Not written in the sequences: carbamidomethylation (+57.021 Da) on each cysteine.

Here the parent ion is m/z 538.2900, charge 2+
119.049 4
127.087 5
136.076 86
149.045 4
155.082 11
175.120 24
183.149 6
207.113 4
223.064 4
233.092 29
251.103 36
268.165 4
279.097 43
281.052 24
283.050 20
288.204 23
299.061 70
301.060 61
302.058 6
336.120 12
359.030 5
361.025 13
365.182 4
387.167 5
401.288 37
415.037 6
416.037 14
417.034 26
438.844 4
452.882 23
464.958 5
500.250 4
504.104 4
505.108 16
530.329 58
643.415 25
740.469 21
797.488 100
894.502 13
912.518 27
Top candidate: YDGPIEILR, fairly high, 90%
PTMs: none; Monoisotopic mass: 1074.5710 Da; Error: -5.1 ppm; Observed mass: 1074.565 Da; Residues the ladder does not order: none
Peak annotations:
- int GP-28, 127.09
- imm Y, 136.08
- int GP, 155.08
- y1, 175.12
- a2, 251.10
- int GPI, 268.17
- b2, 279.10
- y2, 288.20
- b3, 336.12
- y3, 401.29
- y4, 530.33
- y5, 643.42
- y6, 740.47
- y7, 797.49
- y8-18, 894.50
- y8, 912.52

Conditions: The specimen is from Homo sapiens. Proteins were digested with trypsin. Fragmentation type: HCD.